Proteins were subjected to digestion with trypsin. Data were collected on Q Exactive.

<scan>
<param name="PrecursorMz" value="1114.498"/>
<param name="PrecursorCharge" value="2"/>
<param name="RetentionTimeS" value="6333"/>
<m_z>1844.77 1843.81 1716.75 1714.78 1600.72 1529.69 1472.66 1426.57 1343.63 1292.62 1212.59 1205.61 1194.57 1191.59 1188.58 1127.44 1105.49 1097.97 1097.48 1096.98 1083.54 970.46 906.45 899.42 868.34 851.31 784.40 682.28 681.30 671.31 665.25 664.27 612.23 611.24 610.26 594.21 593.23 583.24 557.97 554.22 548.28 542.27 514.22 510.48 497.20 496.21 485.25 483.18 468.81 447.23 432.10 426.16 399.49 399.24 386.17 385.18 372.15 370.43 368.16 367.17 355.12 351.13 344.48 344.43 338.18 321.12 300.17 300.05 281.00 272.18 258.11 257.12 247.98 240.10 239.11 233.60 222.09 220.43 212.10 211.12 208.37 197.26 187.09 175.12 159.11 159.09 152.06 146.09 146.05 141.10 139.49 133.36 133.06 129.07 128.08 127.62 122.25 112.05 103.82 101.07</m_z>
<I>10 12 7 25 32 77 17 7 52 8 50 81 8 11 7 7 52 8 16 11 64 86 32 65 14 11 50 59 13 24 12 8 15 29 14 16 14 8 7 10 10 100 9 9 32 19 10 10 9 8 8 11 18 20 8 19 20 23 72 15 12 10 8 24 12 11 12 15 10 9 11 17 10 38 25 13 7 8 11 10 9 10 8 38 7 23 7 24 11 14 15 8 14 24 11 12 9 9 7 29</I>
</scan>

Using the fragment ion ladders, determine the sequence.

For the precursor at m/z 1114.498 in charge state 2+, the neutral mass is 2226.981 Da.

y ladder as read from the C-terminus, with water plus a proton (19.018) as the base:
y1 175.12: +156.10 = R
y2 338.18: +163.06 = Y
y3 485.25: +147.07 = F
y4 542.27: +57.02 = G
y5 671.31: +129.04 = E
y6 784.40: +113.09 = L/I
y7 899.42: +115.02 = D
y8 970.46: +71.04 = A
y9 1083.54: +113.08 = L/I
y10 1212.59: +129.05 = E
y11 1343.63: +131.04 = M
y12 1472.66: +129.03 = E
y13 1529.69: +57.03 = G
y14 1600.72: +71.03 = A
y15 1714.78: +114.06 = N
y16 1843.81: +129.03 = E
Interval from the last y ion to the full peptide (MH+): 384.18 = an unassigned stretch

From a start of one proton (1.007), the b ions read from the N-terminal end:
b2 257.12: +256.11 = tentatively Q + Q
b3 385.18: +128.06 = Q
b4 514.22: +129.04 = E

These singly charged ions give only part of the sequence: [256.11]QENAGEMELADLEGFYR. Each L may be isoleucine.

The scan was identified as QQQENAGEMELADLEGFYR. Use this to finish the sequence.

Gap 256.11 -> QQ (256.117)
Whole peptide: calculated 2226.985 Da, measured 2226.981.

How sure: 99%
Peak labels: {"101.07": "a1+", "129.07": "internal AG", "175.12": "y1+", "239.11": "b2-H2O+", "240.10": "b2-NH3+", "257.12": "b2+", "258.11": "internal QE", "338.18": "y2+", "367.17": "b3-H2O+", "368.16": "b3-NH3+", "372.15": "internal QEN", "385.18": "b3+", "485.25": "y3+", "496.21": "b4-H2O+", "497.20": "b4-NH3+", "514.22": "b4+", "542.27": "y4+", "610.26": "b5-H2O+", "611.24": "b5-NH3+", "671.31": "y5+", "681.30": "b6-H2O+", "682.28": "b6-NH3+", "784.40": "y6+", "868.34": "b8-NH3+", "899.42": "y7+", "970.46": "y8+", "1083.54": "y9+", "1105.49": "precursor-H2O++", "1127.44": "b10-H2O+", "1194.57": "y10-H2O+", "1212.59": "y10+", "1343.63": "y11+", "1426.57": "b13-H2O+", "1472.66": "y12+", "1529.69": "y13+", "1600.72": "y14+", "1714.78": "y15+", "1843.81": "y16+"}